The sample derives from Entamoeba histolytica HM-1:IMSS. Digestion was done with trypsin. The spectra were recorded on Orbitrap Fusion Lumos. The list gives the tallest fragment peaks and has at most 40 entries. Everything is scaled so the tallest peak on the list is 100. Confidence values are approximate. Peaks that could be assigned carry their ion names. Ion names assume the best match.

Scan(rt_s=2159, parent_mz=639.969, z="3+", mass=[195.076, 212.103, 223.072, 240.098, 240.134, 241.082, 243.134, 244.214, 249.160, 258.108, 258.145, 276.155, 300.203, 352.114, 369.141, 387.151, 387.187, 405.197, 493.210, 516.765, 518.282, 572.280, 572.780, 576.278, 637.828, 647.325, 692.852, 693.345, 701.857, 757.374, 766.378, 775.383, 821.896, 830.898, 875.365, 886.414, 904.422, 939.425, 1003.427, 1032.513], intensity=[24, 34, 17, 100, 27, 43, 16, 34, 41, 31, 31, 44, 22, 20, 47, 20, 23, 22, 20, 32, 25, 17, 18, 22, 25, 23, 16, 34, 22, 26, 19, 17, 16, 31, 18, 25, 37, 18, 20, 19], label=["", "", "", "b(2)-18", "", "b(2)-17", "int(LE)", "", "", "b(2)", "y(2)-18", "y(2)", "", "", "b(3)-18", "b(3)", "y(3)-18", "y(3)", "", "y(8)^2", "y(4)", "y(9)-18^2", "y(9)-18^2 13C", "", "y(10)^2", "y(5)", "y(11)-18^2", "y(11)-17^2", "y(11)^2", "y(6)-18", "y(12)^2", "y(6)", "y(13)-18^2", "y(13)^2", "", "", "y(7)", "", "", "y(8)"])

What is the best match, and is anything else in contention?
* EQEEQLEKEQEIEEK (confidence 99%)

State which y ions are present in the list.
y2, y3, y4, y5, y6, y7, y8, y10, y11, y12 and y13.

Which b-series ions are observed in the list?
b2 and b3.

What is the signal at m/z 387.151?
That's b(3) at m/z 387.151, in other words the first 3 residues (EQE), charge 1+.